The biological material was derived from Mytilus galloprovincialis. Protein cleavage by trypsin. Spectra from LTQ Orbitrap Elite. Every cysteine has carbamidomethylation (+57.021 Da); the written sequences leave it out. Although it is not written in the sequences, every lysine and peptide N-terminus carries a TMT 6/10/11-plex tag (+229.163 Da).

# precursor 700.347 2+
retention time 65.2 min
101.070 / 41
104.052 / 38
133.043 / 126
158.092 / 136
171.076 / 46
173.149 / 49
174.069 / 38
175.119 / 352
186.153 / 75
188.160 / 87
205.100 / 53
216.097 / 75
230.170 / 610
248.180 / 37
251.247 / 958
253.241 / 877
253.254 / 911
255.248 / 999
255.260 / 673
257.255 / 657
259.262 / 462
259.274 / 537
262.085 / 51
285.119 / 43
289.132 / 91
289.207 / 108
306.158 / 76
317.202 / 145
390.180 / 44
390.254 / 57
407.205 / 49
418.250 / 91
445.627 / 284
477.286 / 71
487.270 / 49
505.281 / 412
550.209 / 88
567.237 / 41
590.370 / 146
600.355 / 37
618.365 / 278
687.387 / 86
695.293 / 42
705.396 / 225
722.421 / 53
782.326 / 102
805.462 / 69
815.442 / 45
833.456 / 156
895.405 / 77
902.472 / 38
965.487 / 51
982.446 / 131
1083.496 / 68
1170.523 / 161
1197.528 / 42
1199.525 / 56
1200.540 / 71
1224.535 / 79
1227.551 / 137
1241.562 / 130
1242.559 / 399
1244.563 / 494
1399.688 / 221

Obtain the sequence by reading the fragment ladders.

Since the precursor at m/z 700.347 has charge 2+, its neutral mass is 1398.679 Da.

The y ladder begins at 19.018 (water plus a proton) and is read from the C-terminus:
y1 175.119: +156.101 = R
y2 306.158: +131.039 = M
y3 407.205: +101.047 = T
y4 567.237: +160.032 = C(+57.02)
y5 695.293: +128.056 = Q
y6 782.326: +87.033 = S
y7 895.405: +113.079 = L/I
y8 982.446: +87.041 = S
y9 1083.496: +101.050 = T
From the end of the y ladder to the whole peptide (MH+): 316.19 = S with the terminal +229.16

Beginning at a proton (1.007), read the b ions from the N-terminus:
b1 317.202: +316.195 = S with the terminal +229.16
b2 418.250: +101.048 = T
b3 505.281: +87.031 = S
b4 618.365: +113.084 = L/I
b5 705.396: +87.031 = S
b6 833.456: +128.060 = Q

Sequence matched: STSISQCTMR (theoretical mass 1398.680 Da). The steps do not tell L from I, so the letters chosen there are not shown by the ladders.

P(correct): 99%
Ions assigned:
101.070 → Imm-Q
104.052 → Imm-M
133.043 → Imm-C(cam)
158.092 → y1-NH3
175.119 → y1
230.170 → intact tag
289.132 → y2-NH3
289.207 → a1
306.158 → y2
317.202 → b1
390.180 → y3-NH3
390.254 → a2
407.205 → y3
418.250 → b2
477.286 → a3
487.270 → b3-H2O
505.281 → b3
550.209 → y4-NH3
567.237 → y4
590.370 → a4
600.355 → b4-H2O
618.365 → b4
687.387 → b5-H2O
695.293 → y5
705.396 → b5
782.326 → y6
805.462 → a6
815.442 → b6-H2O
833.456 → b6
895.405 → y7
982.446 → y8
1083.496 → y9
1399.688 → precursor